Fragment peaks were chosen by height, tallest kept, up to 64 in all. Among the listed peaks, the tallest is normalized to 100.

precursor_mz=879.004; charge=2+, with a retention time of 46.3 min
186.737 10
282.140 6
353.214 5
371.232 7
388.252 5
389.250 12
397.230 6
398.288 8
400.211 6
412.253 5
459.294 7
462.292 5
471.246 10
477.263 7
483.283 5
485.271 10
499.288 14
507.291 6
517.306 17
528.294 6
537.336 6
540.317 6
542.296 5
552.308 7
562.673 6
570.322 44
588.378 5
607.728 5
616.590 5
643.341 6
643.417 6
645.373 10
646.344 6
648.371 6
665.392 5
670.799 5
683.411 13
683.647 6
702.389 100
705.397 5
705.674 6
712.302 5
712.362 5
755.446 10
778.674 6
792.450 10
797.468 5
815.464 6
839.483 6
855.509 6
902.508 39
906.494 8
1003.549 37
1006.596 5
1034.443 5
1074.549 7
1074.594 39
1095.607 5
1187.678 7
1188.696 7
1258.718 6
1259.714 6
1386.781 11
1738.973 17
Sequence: VLSAQALATSIGGAGATLR
Confidence in the match: confident
Could also be: n/a
Modifications: none
Chemical formula: C75H133N23O25
Calculated monoisotopic mass: 1755.9843 Da
Intensity explained: 60%
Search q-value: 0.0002
Observed mass: 1755.993 Da
Order not fixed by the main ion series: V1-A4, G13-A14, G15-A16, T17-R19
Labelled peaks: 353.214 -> b4-H2O; 371.232 -> b4; 389.250 -> y3; 499.288 -> b5; 517.306 -> y5; 552.308 -> b6-H2O; 570.322 -> b6; 645.373 -> y7; 665.392 -> b7-H2O; 683.411 -> b7; 702.389 -> y8; 797.468 -> y9-H2O; 815.464 -> y9; 855.509 -> b9; 902.508 -> y10; 1003.549 -> y11; 1074.594 -> y12; 1095.607 -> b12-NH3; 1187.678 -> y13; 1258.718 -> y14; 1259.714 -> y14 M+1; 1386.781 -> y15

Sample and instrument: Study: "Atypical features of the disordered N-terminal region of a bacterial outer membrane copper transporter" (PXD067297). organism=Caulobacter vibrioides NA1000. Conditions of this sample: strain: NA1000; medium: PYE. Protease for the digest: trypsin. Data were collected on timsTOF Pro.